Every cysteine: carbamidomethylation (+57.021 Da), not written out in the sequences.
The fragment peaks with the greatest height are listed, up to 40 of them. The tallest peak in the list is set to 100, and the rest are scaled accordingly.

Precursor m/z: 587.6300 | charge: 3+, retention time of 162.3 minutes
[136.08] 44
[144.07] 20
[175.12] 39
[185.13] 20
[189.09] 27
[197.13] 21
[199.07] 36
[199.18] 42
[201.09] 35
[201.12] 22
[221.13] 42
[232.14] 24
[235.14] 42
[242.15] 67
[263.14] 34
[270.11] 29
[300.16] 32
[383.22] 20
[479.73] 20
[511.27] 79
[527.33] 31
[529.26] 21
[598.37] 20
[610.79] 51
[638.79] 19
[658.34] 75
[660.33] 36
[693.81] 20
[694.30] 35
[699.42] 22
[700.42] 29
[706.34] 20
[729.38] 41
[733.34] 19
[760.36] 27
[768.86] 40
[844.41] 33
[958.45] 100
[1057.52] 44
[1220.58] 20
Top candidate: AGLAEVYVNDAFGAAHR
Confidence: very high
Modifications: none | Molecular formula: C78H117N23O24 | Calculated monoisotopic mass: 1759.8642 Da | Error: +2.3 ppm | Measured neutral mass: 1759.868 Da | Peptide ends: one end was not made by the enzyme | Residues whose order the peaks leave open: A1-L3, A4-E5, G13-A14, A15-H16
Annotation: y1 = 175.12; y3 = 383.22; y5 = 511.27; y6 = 658.34; y7 = 729.38; y8 = 844.41; y9 = 958.45; y9++ = 479.73; y10 = 1057.52; y10++ = 529.26; y11 = 1220.58; y11++ = 610.79; y12++ = 660.33; y14++ = 760.36; b3 = 242.15; int LA = 185.13; int AE = 201.09; int VY-CO = 235.14; int VY = 263.14; int AEV = 300.16; immonium Y = 136.08

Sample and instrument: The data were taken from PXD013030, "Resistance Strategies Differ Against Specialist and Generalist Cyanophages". Recorded for this sample: organism: Synechococcus; treatment: cyanophage infection. The peptides come from proteins digested with trypsin. Precursors were fragmented using HCD; instrument: Q Exactive.